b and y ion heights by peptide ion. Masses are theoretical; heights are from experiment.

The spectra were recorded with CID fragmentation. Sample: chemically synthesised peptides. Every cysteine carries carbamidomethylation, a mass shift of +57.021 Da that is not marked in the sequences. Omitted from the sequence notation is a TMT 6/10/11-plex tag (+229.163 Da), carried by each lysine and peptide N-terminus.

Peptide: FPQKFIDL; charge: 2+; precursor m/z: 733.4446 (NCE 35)
667.90(1000) b7++
1089.65(240) y7+
610.38(190) b6++
553.84(140) b5++
377.24(130) b1+
602.35(50) b3+
480.31(40) b4++
545.33(30) y7++
959.61(30) b4+
864.54(20) y5+

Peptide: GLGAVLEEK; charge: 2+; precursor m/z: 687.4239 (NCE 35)
747.45(1000) y4+
505.32(950) y2+
627.40(950) b5+
869.53(810) b7+
528.33(790) b4+
376.28(670) y1+
998.57(640) b8+
974.57(630) y7+
634.36(590) y3+
846.51(580) y5+
740.49(540) b6+
400.28(370) b2+
457.30(330) b3+
287.19(310) b1+
1087.66(190) y8+
917.55(180) y6+
487.79(80) y7++
459.28(10) y6++

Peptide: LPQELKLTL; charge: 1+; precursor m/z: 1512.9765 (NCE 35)
1170.73(1000) y8+
1167.75(640) b6+
1280.83(610) b7+
1381.88(290) b8+
697.41(80) b4+
810.49(80) b5+
816.58(80) y5+
703.49(60) y4+
945.62(40) y6+
568.37(20) b3+
1073.68(20) y7+

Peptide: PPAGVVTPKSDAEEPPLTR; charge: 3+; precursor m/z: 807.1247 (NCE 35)
919.01(1000) b14++
754.45(770) b11++
583.36(620) y5+
912.48(310) y8+
784.93(280) y12++
854.49(260) b13++
1047.08(190) y18++
653.42(90) b9++
851.52(90) b7+
651.40(80) b5+
712.40(80) y6+
750.47(80) b6+
835.45(80) y13++
1114.54(80) y10+
1123.13(70) b18++
789.97(60) b12++
1072.60(60) b17++
884.99(50) y14++
963.03(50) y16++
552.33(40) b4+
495.31(30) b3+
696.93(30) b10++
841.44(30) y7+
967.54(30) b15++
998.55(30) y17++
1568.85(30) y12+
934.52(20) y15++
1027.51(20) y9+
486.30(10) y4+
1669.90(10) y13+

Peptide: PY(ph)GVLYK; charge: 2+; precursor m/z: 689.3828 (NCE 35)
539.34(1000) y2+
839.43(850) b5+
652.42(760) y3+
376.28(740) y1+
1002.49(680) b6+
726.34(620) b4+
808.51(350) y5+
570.25(200) b2+
1051.54(160) y6+
627.27(110) b3+
751.49(100) y4+

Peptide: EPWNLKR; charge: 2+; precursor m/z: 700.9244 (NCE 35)
521.82(1000) y6++
1042.64(670) y6+
359.21(350) b1+
1226.73(120) b6+
613.87(110) b6++
869.47(50) b5+
645.46(40) y3+
756.39(40) b4+
759.50(40) y4+
532.38(30) y2+
642.34(30) b3+
456.27(20) b2+
945.58(20) y5+
473.30(10) y5++

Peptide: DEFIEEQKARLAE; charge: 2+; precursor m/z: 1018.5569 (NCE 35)
846.46(1000) y12++
945.03(1000) b12++
1173.68(520) y8+
863.43(510) b5+
852.97(390) b10++
1044.64(390) y7+
621.31(380) b3+
1302.72(380) y9+
992.48(370) b6+
474.24(320) b2+
345.20(270) b1+
734.39(270) b4+
909.51(270) b11++
781.94(240) y11++
1415.81(220) y10+
1562.87(200) y11+
1691.92(200) y12+
916.58(170) y6+
774.92(130) b9++
559.32(110) y5+
1120.54(110) b7+
587.34(90) y8++
739.40(90) b8++
1477.79(80) b8+
1548.83(70) b9+
488.28(60) y4+
522.82(60) y7++
708.41(40) y10++
651.86(30) y9++
458.79(20) y6++
1704.93(10) b10+

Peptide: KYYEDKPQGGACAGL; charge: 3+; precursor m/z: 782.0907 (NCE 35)
733.33(1000) y8+
579.32(660) b5++
757.94(500) b6++
963.04(220) b11++
1187.64(180) y10+
870.50(150) b8++
830.38(140) y9+
716.36(120) y12++
750.49(120) b2+
1157.62(100) b5+
927.52(90) b10++
1107.09(90) b14++
521.80(80) b4++
899.01(80) b9++
1042.60(60) b4+
1078.57(60) b13++
587.43(40) b1+
457.28(30) b3++
375.75(20) b2++
605.27(20) y7+
913.55(20) b3+
1302.67(20) y11+
294.22(10) b1++
420.19(10) y4+
806.47(10) b7++